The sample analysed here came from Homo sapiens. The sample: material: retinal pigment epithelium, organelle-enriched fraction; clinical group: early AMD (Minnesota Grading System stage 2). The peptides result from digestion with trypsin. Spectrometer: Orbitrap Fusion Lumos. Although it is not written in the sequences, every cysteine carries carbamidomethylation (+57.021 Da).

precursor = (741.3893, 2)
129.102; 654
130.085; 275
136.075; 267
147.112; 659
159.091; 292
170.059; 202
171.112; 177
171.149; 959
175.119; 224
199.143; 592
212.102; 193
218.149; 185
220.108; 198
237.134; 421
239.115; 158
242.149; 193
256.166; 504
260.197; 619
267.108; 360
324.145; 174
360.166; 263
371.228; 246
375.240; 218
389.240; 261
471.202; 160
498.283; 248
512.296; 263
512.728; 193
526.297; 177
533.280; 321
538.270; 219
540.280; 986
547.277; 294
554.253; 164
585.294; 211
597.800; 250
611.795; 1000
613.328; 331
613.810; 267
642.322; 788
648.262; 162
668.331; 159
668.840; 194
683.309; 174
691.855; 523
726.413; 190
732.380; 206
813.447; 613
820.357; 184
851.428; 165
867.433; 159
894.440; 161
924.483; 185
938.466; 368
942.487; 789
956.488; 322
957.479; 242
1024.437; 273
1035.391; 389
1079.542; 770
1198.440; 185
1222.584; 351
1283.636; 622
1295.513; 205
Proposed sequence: VVGFHESLSHELK
Confidence: confident, 99%
PTMs: none
Explained intensity: 67%
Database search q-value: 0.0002
Source protein: Retinol dehydrogenase 10 (RDH10, Q8IZV5)
Organism: Homo sapiens
Cleavage: one end was not made by the enzyme
Assignments:
m/z 129.102: y1-H2O
m/z 130.085: y1-NH3
m/z 147.112: y1
m/z 171.149: a2
m/z 199.143: b2
m/z 239.115: int. HE-CO
m/z 256.166: b3
m/z 260.197: y2
m/z 267.108: int. HE
m/z 371.228: y3-H2O
m/z 389.240: y3
m/z 526.297: y4
m/z 538.270: b10-H2O 2+
m/z 540.280: y9 2+
m/z 547.277: b10 2+
m/z 611.795: b11 2+
m/z 613.328: y5
m/z 613.810: y10 2+
m/z 642.322: y11 2+
m/z 668.331: b12 2+
m/z 691.855: y12 2+
m/z 726.413: y6
m/z 732.380: p-H2O 2+
m/z 813.447: y7
m/z 851.428: b8-H2O
m/z 924.483: y8-H2O
m/z 938.466: b9-H2O
m/z 942.487: y8
m/z 956.488: b9
m/z 1079.542: y9
m/z 1222.584: b11
m/z 1283.636: y11